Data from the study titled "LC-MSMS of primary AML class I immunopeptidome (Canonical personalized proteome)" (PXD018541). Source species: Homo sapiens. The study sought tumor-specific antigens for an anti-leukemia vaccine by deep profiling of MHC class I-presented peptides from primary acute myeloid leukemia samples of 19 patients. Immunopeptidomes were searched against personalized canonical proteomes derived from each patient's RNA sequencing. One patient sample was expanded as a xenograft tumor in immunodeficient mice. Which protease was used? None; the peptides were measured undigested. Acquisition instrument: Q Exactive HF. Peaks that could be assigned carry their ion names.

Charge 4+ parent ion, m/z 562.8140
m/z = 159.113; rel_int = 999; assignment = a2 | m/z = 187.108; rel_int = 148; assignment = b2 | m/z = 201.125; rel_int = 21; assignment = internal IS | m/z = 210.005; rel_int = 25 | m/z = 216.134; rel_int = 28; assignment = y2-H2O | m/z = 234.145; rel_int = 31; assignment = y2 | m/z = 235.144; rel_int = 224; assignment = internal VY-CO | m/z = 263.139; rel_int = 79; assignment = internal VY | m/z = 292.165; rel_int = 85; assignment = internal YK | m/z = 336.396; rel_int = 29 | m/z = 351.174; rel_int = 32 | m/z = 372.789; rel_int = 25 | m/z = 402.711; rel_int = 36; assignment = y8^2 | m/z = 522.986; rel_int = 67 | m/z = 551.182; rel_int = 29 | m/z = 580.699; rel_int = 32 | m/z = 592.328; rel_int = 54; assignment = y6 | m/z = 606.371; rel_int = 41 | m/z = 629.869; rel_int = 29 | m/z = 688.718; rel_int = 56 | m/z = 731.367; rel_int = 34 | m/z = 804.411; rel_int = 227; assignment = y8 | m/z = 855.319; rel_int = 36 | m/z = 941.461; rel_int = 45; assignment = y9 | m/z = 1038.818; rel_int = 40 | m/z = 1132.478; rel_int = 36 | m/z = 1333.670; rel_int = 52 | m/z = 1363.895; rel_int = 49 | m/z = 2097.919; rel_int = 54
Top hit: SVYVYKVLKQVHPDTGISSK
Est. probability: 90%
Other candidates: none close
Molecular formula: C103H166N26O30; Calculated monoisotopic mass: 2247.2263 Da; Mass error: +0.3 ppm; Matched intensity: 75%; Bonds covered: 5 of 19